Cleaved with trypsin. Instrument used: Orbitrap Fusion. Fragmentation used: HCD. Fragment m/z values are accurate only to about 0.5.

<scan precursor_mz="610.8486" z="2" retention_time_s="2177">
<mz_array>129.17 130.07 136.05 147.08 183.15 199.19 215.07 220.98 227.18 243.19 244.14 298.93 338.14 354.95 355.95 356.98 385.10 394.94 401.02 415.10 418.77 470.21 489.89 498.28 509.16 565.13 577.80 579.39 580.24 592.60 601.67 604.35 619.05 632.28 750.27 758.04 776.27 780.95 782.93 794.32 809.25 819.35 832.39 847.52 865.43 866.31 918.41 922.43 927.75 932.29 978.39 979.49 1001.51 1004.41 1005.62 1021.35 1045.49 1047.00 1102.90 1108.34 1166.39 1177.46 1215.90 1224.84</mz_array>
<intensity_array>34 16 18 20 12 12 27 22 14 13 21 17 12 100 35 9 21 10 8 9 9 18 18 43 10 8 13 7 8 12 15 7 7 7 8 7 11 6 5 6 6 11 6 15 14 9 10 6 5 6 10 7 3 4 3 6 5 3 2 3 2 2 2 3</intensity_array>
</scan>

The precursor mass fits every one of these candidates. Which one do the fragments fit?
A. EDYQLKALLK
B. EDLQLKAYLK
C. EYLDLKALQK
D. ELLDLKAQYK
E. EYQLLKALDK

D = ELLDLKAQYK. Matching the b and y ions to the spectrum gives 1 for A, 1 for B, 1 for C, 8 for D and 2 for E.

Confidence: fairly high
Assigned peaks: y1-H2O 129.17, a2 215.07, y1 147.08, imm(Y) 136.05, y8 2+ 489.89, y7-H2O 847.52, p-H2O 2+ 601.67, y7 865.43, b2 243.19, b3-H2O 338.14, y8 978.39, y4 509.16, y7 M+1 866.31, y6 750.27, y8 M+1 979.49